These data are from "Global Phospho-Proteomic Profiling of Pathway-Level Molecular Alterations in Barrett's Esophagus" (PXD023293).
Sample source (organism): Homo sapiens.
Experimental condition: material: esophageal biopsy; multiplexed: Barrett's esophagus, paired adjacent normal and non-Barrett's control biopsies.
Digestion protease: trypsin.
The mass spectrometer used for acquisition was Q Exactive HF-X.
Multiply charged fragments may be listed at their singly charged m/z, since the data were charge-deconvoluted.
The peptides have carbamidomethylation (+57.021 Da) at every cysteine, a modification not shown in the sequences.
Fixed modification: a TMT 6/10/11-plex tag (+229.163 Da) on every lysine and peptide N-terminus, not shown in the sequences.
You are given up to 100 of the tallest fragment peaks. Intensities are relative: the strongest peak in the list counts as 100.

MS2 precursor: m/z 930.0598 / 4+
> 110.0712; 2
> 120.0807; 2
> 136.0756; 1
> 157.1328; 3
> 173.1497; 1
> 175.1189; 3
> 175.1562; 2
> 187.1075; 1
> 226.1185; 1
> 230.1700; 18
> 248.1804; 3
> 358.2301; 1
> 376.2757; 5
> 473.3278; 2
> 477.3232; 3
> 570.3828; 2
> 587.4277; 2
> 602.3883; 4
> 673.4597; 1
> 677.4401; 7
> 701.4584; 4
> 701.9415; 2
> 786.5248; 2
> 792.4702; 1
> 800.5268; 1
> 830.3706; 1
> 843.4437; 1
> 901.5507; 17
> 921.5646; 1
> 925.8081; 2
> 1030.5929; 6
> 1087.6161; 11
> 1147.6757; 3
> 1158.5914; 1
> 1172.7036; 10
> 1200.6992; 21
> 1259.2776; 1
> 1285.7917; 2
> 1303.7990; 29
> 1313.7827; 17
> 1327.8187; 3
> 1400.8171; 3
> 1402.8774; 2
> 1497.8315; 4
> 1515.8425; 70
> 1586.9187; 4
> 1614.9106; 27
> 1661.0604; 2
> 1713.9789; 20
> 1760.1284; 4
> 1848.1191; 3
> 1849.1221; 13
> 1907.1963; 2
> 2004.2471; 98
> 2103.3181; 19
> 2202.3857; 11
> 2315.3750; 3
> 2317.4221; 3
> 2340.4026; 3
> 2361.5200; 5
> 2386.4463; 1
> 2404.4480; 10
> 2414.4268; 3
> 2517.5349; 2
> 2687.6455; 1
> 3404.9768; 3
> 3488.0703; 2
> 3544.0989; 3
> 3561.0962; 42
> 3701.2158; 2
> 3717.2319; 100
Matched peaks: 376.2757 y1 +K, 477.3232 y2 +T, 677.4401 y4 +TV, 792.4702 y5 +D, 1303.7990 y8 +PGK, 1402.8774 y9 +V, 701.9415 y9 2+, 1760.1284 y10 +K, 1907.1963 y11 +F, 2004.2471 y12 +P, 2103.3181 y13 +V, 2202.3857 y14 +V, 2317.4221 y15 +D, 2404.4480 y16 +S, 2517.5349 y17 +L, 1259.2776 y17 2+, 2687.6455 y19 +GL, 587.4277 b1 +K, 786.5248 b3 +AQ, 901.5507 b4 +D, 1030.5929 b5 +E, 1087.6161 b6 +G, 1200.6992 b7 +L, 1313.7827 b8 +L, 1400.8171 b9 +S, 1515.8425 b10 +D, 1614.9106 b11 +V, 1713.9789 b12 +V, 2315.3750 b15 +PFK, 2414.4268 b16 +V, 1285.7917 y8-H2O, 2386.4463 y16-H2O, 1497.8315 b10-H2O, 1172.7036 a7, 1586.9187 a11, 925.8081 p-NH3 4+, 3717.2319 p, 602.3883 internal PFK, 701.4584 internal VPFK, 120.0807 imm. F, 230.1700 cleaved tag
Candidate sequences:
1. KAQDEGLLSDVVPFKVPGKDTVTK - confident, 99%
Calculated mass: 3716.2102 Da; Precursor error: -0.0 ppm; Share of listed intensity explained: 83%; Bond coverage: 19 of 23; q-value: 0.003; Protein: Trifunctional enzyme subunit beta, mitochondrial (HADHB, P55084); Position in protein: 254-277; Residues whose order the peaks leave open: A2-Q3, P17-K19, T21-V22